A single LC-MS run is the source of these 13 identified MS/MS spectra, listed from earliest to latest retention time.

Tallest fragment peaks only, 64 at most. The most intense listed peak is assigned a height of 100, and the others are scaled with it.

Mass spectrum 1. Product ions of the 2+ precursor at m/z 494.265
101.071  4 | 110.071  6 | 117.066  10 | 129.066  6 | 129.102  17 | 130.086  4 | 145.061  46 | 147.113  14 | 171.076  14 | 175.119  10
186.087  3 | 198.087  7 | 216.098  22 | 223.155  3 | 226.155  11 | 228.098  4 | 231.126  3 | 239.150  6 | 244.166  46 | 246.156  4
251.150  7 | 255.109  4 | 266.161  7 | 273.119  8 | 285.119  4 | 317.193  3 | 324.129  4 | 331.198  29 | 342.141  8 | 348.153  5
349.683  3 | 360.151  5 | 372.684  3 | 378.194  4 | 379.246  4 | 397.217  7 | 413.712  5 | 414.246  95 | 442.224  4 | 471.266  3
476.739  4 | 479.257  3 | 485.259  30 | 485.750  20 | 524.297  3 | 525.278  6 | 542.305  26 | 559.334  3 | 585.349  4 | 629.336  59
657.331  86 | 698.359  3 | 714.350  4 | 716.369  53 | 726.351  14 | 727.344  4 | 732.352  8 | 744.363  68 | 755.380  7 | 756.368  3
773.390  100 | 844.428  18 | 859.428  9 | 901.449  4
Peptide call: VRTNADSPK (99%)
Modified residues: none; Bonds covered: 6 of 8; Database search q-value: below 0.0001; Order not fixed by the main ion series: V1-R2, T3-N4
Matched peaks:
147.113: y(1)+
244.166: y(2)+
331.198: y(3)+
732.352: y(7)+
471.266: b(4)+
542.305: b(5)+
657.331: b(6)+
744.363: b(7)+
372.684: b(7)++
129.102: y(1)-H2O+
130.086: y(1)-NH3+
226.155: y(2)-H2O+
239.150: b(2)-NH3+
524.297: b(5)-H2O+
525.278: b(5)-NH3+
726.351: b(7)-H2O+
727.344: b(7)-NH3+
485.259: precursor-H2O++
485.750: precursor-NH3++
Probably mixed in: SGAGSSQPAAR (2+), giving b(2)+ 145.061, y(1)+ 175.119, b(3)+ 216.098, y(2)+ 246.156, b(4)+ 273.119, y(3)+ 317.193, b(5)+ 360.151, y(4)+ 414.246, y(6)+ 629.336, y(7)+ 716.369, y(8)+ 773.390, y(9)+ 844.428, y(10)+ 901.449

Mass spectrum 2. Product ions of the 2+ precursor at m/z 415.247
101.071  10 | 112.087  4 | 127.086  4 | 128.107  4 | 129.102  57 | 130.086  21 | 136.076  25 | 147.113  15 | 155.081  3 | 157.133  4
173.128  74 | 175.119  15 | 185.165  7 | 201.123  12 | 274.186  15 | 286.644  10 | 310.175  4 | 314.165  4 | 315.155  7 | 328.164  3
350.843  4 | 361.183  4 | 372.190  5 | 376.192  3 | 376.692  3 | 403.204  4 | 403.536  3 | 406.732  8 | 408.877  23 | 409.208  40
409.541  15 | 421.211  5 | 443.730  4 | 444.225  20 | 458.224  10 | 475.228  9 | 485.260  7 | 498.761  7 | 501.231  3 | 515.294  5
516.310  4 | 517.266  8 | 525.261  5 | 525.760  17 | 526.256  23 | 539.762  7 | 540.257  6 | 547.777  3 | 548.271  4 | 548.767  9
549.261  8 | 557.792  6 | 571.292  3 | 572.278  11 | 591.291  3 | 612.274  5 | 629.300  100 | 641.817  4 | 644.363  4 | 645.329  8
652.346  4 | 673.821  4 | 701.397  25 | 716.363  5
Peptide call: KGQEIVR (90%)
Modified residues: none; Bonds covered: 5 of 6; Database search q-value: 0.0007; Order not fixed by the main ion series: E4-I5
Matched peaks:
175.119: y(1)+
274.186: y(2)+
516.310: y(4)+
644.363: y(5)+
701.397: y(6)+
406.732: precursor-NH3++
101.071: immonium Q
112.087: immonium R-NH3

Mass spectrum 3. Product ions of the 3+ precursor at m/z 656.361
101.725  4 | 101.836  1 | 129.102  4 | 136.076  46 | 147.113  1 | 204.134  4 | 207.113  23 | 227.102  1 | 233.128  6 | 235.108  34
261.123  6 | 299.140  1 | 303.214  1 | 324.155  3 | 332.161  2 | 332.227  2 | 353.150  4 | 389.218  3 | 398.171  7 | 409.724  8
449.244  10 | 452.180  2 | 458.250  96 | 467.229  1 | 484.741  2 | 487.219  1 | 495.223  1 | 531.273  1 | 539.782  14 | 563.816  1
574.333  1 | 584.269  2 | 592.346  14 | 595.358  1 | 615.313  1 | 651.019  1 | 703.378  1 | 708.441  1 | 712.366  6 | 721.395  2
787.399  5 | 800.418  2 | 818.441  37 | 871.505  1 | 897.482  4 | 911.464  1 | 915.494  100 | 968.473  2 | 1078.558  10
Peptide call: LRPDLIYKGPMNHEKR (90%)
Modified residues: none; Bonds covered: 5 of 15; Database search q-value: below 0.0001; Order not fixed by the main ion series: L1-L5, G9-E14, K15-R16
Matched peaks:
303.214: y(2)+
968.473: y(8)+
484.741: y(8)++
595.358: b(5)+
708.441: b(6)+
871.505: b(7)+
1078.558: y(9)-H2O+
539.782: y(9)-H2O++
233.128: b(4)-NH3++
136.076: immonium Y
Probably mixed in: AYYPPEPYKGK (2+), giving y(1)+ 147.113, y(2)+ 204.134, b(2)+ 235.108, y(3)+ 332.227, b(3)+ 398.171, b(4)+ 495.223, y(5)+ 592.346, y(7)+ 818.441, y(8)+ 915.494

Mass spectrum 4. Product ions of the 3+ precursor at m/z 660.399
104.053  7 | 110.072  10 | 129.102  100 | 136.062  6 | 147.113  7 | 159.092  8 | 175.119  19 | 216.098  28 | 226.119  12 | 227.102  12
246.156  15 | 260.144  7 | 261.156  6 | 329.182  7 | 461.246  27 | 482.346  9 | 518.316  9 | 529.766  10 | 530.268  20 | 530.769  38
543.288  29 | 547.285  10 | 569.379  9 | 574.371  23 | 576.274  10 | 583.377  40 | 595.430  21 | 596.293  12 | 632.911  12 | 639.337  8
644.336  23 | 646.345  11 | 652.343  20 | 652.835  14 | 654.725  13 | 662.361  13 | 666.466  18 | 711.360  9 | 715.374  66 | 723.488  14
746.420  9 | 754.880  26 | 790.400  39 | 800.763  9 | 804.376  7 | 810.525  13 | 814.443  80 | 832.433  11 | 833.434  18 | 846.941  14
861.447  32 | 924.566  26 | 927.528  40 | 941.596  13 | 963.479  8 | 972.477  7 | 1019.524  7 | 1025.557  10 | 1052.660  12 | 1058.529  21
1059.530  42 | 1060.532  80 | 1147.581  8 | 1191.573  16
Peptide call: RVILLAGSNKLVATPAEAR (99%)
Modified residues: none; Bonds covered: 13 of 18; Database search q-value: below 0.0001; Order not fixed by the main ion series: R1-L4, P15-E17
Matched peaks:
175.119: y(1)+
246.156: y(2)+
543.288: y(5)+
644.336: y(6)+
715.374: y(7)+
814.443: y(8)+
927.528: y(9)+
482.346: b(4)+
595.430: b(5)+
666.466: b(6)+
723.488: b(7)+
810.525: b(8)+
924.566: b(9)+
1052.660: b(10)+
583.377: b(11)++
632.911: b(12)++
518.316: b(10)-NH3++
574.371: b(11)-H2O++
654.725: precursor-NH3+++
216.098: internal AGS
329.182: internal LAGS
Probably mixed in: LTFRLDDSAQR (2+), giving y(4)+ 461.246, y(5)+ 576.274, b(6)+ 746.420, b(7)+ 861.447, b(9)+ 1019.524, b(10)+ 1147.581

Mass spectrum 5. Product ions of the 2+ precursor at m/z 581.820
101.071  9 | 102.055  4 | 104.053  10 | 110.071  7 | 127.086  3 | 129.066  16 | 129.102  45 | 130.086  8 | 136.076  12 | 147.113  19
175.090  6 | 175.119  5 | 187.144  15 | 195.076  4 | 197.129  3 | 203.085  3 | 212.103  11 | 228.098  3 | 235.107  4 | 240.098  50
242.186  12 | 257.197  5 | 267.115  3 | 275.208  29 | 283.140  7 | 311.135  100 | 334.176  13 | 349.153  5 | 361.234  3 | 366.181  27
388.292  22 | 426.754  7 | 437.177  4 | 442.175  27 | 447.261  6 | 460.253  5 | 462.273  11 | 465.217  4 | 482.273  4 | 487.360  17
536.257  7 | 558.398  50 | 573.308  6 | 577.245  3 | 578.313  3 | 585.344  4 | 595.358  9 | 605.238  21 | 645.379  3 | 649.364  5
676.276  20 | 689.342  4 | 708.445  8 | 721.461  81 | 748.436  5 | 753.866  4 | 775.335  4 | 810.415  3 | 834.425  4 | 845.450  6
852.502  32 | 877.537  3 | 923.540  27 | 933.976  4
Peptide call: [Gln->pyro-Glu]-QQAMYAVIKK (99%)
Modified residues: cyclisation to pyroglutamate on the N-terminus; Bonds covered: 8 of 9; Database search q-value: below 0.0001; Order not fixed by the main ion series: Q1-Q2
Matched peaks:
147.113: y(1)+
275.208: y(2)+
388.292: y(3)+
487.360: y(4)+
558.398: y(5)+
721.461: y(6)+
361.234: y(6)++
852.502: y(7)+
426.754: y(7)++
923.540: y(8)+
462.273: y(8)++
240.098: b(2)+
311.135: b(3)+
442.175: b(4)+
605.238: b(5)+
676.276: b(6)+
129.102: y(1)-H2O+
130.086: y(1)-NH3+
257.197: y(2)-H2O+
212.103: a(2)+
283.140: a(3)+
577.245: a(5)+
573.308: precursor-NH3++
175.090: internal AM-CO
203.085: internal AM
235.107: internal YA
242.186: internal IK
334.176: internal YAV
447.261: internal YAVI
465.217: internal MYAV
101.071: immonium Q
104.053: immonium M
136.076: immonium Y
Probably mixed in: PRDIIILECTEAKAEGKPTSR (4+), giving y(1)+ 175.119, y(4)+ 460.253, b(4)+ 482.273, b(5)+ 595.358, b(6)+ 708.445, y(8)+ 845.450

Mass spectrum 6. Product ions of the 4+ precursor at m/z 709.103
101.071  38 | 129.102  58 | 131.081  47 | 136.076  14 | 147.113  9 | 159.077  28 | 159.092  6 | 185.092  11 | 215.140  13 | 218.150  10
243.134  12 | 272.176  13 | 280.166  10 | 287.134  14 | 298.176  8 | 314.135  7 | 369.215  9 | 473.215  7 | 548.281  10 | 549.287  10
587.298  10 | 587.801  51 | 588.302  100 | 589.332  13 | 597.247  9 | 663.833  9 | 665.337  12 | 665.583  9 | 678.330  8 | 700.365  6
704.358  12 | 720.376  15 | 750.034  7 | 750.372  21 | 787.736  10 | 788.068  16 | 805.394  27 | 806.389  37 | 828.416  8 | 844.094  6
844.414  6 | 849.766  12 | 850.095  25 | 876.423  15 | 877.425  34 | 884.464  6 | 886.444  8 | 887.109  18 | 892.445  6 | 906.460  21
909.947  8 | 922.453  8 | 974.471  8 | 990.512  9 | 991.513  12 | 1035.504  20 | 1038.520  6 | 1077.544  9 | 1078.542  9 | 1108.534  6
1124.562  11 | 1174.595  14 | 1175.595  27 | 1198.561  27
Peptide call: SAQWITAKEYTDIKYETTDNGSIAK (99%)
Modified residues: none; Bonds covered: 18 of 24; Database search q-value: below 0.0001; Order not fixed by the main ion series: S1-A2, T6-A7, T11-D12, N20-I23
Matched peaks:
147.113: y(1)+
218.150: y(2)+
589.332: y(6)+
704.358: y(7)+
805.394: y(8)+
906.460: y(9)+
1035.504: y(10)+
1198.561: y(11)+
663.833: y(12)++
720.376: y(13)++
828.416: y(15)++
909.947: y(16)++
974.471: y(17)++
1038.520: y(18)++
1124.562: y(20)++
750.034: y(20)+++
787.736: y(21)+++
849.766: y(22)+++
892.445: y(23)+++
159.077: b(2)+
287.134: b(3)+
473.215: b(4)+
129.102: y(1)-H2O+
131.081: a(2)+
101.071: immonium Q
136.076: immonium Y
159.092: immonium W
788.068: y(21)+++ 13C
850.095: y(22)+++ 13C

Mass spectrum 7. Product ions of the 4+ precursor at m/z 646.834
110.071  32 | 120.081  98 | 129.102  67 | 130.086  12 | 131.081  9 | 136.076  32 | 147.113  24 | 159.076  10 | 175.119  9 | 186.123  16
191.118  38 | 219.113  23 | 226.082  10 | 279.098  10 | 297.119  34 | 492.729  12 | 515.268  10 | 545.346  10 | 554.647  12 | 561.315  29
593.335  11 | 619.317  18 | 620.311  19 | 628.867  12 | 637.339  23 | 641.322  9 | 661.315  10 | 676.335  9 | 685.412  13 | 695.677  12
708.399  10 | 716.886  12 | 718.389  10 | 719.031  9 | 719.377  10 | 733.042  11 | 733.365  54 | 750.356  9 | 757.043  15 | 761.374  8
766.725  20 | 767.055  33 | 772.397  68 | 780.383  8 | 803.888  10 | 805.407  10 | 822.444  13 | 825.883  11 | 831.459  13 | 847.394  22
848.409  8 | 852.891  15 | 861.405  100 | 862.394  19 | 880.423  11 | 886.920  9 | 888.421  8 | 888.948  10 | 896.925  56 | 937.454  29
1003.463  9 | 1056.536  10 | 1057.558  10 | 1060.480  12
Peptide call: TGKTIYERLGLEAPAHWDDNAVK (90%)
Modified residues: none; Bonds covered: 10 of 22; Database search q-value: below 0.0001; Order not fixed by the main ion series: T1-G2, I5-G10, L11-A13, P14-A15, D18-A21
Matched peaks:
147.113: y(1)+
661.315: y(6)+
847.394: y(7)+
492.729: y(8)++
733.365: y(13)++
733.042: y(19)+++
766.725: y(20)+++
159.076: b(2)+
716.886: b(13)++
780.383: b(21)+++
129.102: y(1)-H2O+
130.086: y(1)-NH3+
131.081: a(2)+
110.071: immonium H
136.076: immonium Y
767.055: y(20)+++ 13C
Probably mixed in: FAAERNQGEGFGDWSIR (3+), giving y(1)+ 175.119, b(2)+ 219.113, y(4)+ 561.315, y(8)+ 937.454, b(9)+ 1003.463, b(10)+ 1060.480

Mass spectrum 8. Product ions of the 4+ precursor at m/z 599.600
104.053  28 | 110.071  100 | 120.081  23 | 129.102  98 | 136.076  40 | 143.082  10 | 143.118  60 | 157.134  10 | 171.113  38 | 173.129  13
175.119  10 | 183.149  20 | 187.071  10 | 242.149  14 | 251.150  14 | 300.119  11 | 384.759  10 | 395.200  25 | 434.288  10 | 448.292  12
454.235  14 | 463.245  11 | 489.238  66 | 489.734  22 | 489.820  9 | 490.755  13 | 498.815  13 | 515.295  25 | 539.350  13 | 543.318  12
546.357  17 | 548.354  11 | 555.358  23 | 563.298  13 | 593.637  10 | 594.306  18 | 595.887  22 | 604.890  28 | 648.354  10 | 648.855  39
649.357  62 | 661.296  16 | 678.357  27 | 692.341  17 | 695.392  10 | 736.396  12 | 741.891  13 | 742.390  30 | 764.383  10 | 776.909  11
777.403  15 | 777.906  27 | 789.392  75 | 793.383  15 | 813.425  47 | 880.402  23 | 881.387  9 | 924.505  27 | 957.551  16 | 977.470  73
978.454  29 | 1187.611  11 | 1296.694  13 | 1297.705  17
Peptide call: RIGKLEVVITVPLPSDYPDRK (90%)
Modified residues: none; Bonds covered: 8 of 20; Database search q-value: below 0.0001; Order not fixed by the main ion series: R1-V8, P12-L13, P14-S15, P18-K21
Matched peaks:
515.295: y(4)+
678.357: y(5)+
793.383: y(6)+
977.470: y(8)+
489.238: y(8)++
1187.611: y(10)+
594.306: y(10)++
463.245: y(12)+++
448.292: b(8)++
555.358: b(10)++
604.890: b(11)++
129.102: y(1)-H2O+
742.390: y(13)-NH3++
546.357: b(10)-H2O++
595.887: b(11)-H2O++
300.119: internal PSD
136.076: immonium Y

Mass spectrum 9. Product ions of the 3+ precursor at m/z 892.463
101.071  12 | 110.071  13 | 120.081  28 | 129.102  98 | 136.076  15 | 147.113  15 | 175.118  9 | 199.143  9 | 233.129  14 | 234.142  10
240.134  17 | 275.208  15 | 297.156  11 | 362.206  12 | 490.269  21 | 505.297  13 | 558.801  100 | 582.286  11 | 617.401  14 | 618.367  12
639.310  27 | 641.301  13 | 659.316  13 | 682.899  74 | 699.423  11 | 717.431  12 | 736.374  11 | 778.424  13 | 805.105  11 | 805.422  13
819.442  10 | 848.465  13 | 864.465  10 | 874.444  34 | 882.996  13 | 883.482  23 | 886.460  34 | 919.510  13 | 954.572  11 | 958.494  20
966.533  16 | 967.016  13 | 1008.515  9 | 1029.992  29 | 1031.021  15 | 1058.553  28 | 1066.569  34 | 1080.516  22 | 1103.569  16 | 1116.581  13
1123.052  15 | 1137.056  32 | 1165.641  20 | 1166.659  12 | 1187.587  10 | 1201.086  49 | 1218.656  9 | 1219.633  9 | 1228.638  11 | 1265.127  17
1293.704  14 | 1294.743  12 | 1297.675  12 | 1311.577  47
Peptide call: TASVPNRGCYFDLRSIYDTIQKK (90%)
Modified residues: none; Bonds covered: 6 of 22; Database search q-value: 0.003; Order not fixed by the main ion series: T1-D12, L13-D18
Matched peaks:
147.113: y(1)+
275.208: y(2)+
617.401: y(5)+
682.899: y(11)++
1311.577: b(12)+
1029.992: b(18)++
1080.516: b(19)++
1137.056: b(20)++
1201.086: b(21)++
1265.127: b(22)++
129.102: y(1)-H2O+
886.460: precursor-H2O+++
101.071: immonium Q
120.081: immonium F
136.076: immonium Y

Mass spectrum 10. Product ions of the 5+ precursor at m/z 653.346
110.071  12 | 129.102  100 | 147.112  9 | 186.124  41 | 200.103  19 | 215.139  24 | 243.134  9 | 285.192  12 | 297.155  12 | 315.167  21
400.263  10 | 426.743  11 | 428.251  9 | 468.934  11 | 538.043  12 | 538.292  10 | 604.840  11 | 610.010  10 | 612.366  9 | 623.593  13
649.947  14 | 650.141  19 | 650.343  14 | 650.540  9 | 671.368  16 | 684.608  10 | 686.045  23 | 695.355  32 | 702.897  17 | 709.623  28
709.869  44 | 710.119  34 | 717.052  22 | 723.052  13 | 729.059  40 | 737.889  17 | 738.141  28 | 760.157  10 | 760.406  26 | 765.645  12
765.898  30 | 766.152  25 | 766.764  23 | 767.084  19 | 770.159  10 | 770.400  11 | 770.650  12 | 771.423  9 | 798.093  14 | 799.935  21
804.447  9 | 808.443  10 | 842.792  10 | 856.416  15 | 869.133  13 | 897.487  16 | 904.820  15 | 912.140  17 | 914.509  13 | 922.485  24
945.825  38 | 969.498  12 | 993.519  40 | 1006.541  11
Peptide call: GKEITEDVLEHFAPVIFREAENRVHAQK (90%)
Modified residues: none; Bonds covered: 10 of 27; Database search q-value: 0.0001; Order not fixed by the main ion series: G1-K2, D7-E10, F12-A13, P14-E21, N22-Q27
Matched peaks:
147.112: y(1)+
426.743: y(7)++
897.487: y(15)++
1006.541: y(17)++
671.368: y(17)+++
717.052: y(18)+++
869.133: y(22)+++
912.140: y(23)+++
945.825: y(24)+++
186.124: b(2)+
315.167: b(3)+
428.251: b(4)+
129.102: y(1)-H2O+
297.155: b(3)-H2O+
649.947: precursor-NH3^5
110.071: immonium H

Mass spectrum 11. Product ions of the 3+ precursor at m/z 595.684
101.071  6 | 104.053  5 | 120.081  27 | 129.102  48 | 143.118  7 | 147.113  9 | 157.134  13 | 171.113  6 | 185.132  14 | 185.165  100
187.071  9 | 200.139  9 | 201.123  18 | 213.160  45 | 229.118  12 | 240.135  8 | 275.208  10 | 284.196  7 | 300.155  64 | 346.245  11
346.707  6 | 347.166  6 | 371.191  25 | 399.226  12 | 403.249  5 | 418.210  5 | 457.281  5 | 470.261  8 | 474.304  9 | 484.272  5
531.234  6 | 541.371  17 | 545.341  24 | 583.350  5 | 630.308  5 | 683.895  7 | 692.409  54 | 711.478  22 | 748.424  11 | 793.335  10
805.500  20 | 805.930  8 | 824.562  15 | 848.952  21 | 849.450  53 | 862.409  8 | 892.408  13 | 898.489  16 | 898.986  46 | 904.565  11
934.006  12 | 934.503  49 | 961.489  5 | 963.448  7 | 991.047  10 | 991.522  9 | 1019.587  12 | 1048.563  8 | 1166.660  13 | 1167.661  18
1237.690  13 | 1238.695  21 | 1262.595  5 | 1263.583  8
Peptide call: MEKPFTQVLGLPALLK (90%)
Modified residues: none; Bonds covered: 5 of 15; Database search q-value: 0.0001; Order not fixed by the main ion series: M1-Q7, G10-L11, P12-L15
Matched peaks:
147.113: y(1)+
541.371: y(5)+
711.478: y(7)+
824.562: y(8)+
862.409: b(7)+
961.489: b(8)+
129.102: y(1)-H2O+
101.071: immonium Q
104.053: immonium M
120.081: immonium F
Probably mixed in: VLADLAVSDEKAFDVIFAQAKK (4+), giving b(2)+ 213.160, y(2)+ 275.208, b(3)+ 284.196, y(3)+ 346.245, b(4)+ 399.226, y(4)+ 474.304, y(5)+ 545.341, b(6)+ 583.350, y(6)+ 692.409, y(7)+ 805.500, y(8)+ 904.565, y(9)+ 1019.587, y(10)+ 1166.660, y(11)+ 1237.690

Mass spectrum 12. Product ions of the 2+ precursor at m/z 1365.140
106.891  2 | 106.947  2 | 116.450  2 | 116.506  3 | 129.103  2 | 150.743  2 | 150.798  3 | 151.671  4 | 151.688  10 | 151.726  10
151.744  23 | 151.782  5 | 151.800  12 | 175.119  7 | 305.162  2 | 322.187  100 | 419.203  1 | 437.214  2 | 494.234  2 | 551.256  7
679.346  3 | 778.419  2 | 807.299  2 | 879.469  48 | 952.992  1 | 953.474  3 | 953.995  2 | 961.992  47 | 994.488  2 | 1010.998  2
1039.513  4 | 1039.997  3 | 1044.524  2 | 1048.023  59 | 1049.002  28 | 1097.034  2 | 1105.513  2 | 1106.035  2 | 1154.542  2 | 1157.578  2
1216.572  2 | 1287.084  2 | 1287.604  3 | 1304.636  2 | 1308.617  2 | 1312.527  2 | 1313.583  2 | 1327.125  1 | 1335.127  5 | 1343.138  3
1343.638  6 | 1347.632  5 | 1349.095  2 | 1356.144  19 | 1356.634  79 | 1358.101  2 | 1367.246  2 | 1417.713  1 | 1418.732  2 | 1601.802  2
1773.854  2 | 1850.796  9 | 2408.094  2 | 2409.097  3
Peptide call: NYQNDGDSVYRLFYDTVKGGDFR (99%)
Modified residues: none; Bonds covered: 14 of 22; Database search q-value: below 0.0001; Order not fixed by the main ion series: N1-N4, G6-D7, S8-R11, F13-Y14
Matched peaks:
175.119: y(1)+
322.187: y(2)+
437.214: y(3)+
494.234: y(4)+
551.256: y(5)+
679.346: y(6)+
778.419: y(7)+
879.469: y(8)+
994.488: y(9)+
1304.636: y(11)+
1417.713: y(12)+
961.992: y(16)++
1048.023: y(18)++
1105.513: y(19)++
807.299: b(7)+
1850.796: b(15)+
2408.094: b(21)+
305.162: y(2)-NH3+
419.203: y(3)-H2O+
1287.604: y(11)-NH3+
952.992: y(16)-H2O++
953.474: y(16)-NH3++
1010.998: y(17)-NH3++
1039.513: y(18)-NH3++
1356.144: precursor-H2O++
1356.634: precursor-NH3++
2409.097: b(21)+ 13C

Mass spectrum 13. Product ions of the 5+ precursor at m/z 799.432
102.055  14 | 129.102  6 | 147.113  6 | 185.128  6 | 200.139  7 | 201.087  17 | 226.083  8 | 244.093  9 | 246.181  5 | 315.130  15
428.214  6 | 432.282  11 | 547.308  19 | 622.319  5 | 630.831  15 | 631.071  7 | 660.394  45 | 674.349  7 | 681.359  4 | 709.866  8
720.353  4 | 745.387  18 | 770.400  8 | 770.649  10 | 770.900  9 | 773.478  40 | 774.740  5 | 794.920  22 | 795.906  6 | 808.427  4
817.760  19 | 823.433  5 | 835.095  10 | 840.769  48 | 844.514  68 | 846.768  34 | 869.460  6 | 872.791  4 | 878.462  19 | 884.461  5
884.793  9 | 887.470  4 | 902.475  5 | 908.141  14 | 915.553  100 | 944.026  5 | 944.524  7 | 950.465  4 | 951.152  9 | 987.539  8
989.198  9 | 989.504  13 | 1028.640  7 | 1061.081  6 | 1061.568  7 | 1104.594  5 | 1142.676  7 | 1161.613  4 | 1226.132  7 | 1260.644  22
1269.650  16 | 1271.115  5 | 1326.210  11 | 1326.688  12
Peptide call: VDYKVDKNANISAAVGKLSFSNESIAENIAALIDSVVK (99%)
Modified residues: none; Bonds covered: 27 of 37; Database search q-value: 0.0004; Order not fixed by the main ion series: V1-D6, K7-I11, S35-V36
Matched peaks:
147.113: y(1)+
246.181: y(2)+
432.282: y(4)+
547.308: y(5)+
660.394: y(6)+
773.478: y(7)+
844.514: y(8)+
915.553: y(9)+
1028.640: y(10)+
1142.676: y(11)+
720.353: b(6)+
630.831: b(11)++
674.349: b(12)++
709.866: b(13)++
745.387: b(14)++
794.920: b(15)++
823.433: b(16)++
887.470: b(17)++
944.026: b(18)++
987.539: b(19)++
1061.081: b(20)++
1104.594: b(21)++
1161.613: b(22)++
774.740: b(22)+++
1226.132: b(23)++
817.760: b(23)+++
1269.650: b(24)++
846.768: b(24)+++
884.461: b(25)+++
908.141: b(26)+++
951.152: b(27)+++
129.102: y(1)-H2O+
622.319: b(11)-NH3++
185.128: internal IA
201.087: internal AE
226.083: internal NE-H2O
244.093: internal NE
315.130: internal AEN
428.214: internal IAEN
102.055: immonium E
884.793: b(25)+++ 13C
944.524: b(18)++ 13C

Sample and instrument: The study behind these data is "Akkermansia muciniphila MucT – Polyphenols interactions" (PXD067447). This one is from Akkermansia muciniphila ATCC BAA-835. Cell pellets lysed by sonication in Tris buffer, proteins reduced, alkylated and trypsin digested; peptides analysed by nanoLC-MS/MS on an nLC1000 with an Orbitrap Exploris 480. Recorded for this sample: strain: MucT (ATCC BAA-835); material: cells; medium: basal medium; treatment: vehicle control; time: 21 h. Enzymatic digestion was performed using trypsin. For these measurements the instrument was Orbitrap Exploris 480 and fragmentation was done by HCD.